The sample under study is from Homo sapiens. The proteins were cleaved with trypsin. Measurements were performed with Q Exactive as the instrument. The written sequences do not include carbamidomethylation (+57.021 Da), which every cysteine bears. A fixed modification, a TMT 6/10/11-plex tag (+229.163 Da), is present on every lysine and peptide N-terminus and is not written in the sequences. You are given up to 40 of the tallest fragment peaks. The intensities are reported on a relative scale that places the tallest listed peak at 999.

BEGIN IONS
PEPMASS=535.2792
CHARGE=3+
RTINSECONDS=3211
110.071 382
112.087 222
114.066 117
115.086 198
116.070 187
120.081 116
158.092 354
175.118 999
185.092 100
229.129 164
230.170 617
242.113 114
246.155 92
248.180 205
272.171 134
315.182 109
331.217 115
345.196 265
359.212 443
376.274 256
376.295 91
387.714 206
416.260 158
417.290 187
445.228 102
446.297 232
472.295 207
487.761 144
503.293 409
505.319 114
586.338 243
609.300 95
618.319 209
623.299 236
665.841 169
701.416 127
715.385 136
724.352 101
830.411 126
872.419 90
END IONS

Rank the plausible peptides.
1. ELNEDRDSGIAR (0.99)

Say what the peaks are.
112.087 imm(R-NH3)
158.092 y1-NH3
175.118 y1
229.129 y2-NH3
230.170 whole tag
246.155 y2
331.217 a1
359.212 b1
387.714 y7++
416.260 y4
445.228 y8++
472.295 b2
503.293 y5
586.338 b3
618.319 y6
623.299 b9++
715.385 b4
830.411 b5
872.419 y8-NH3

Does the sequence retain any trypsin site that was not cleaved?
Yes: after R6 (1 in all).

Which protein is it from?
Folliculin-interacting protein 1 (FNIP1, Q8TF40), residues 247 to 258.

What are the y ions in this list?
y1, y2, y4, y5, y6, y7 and y8.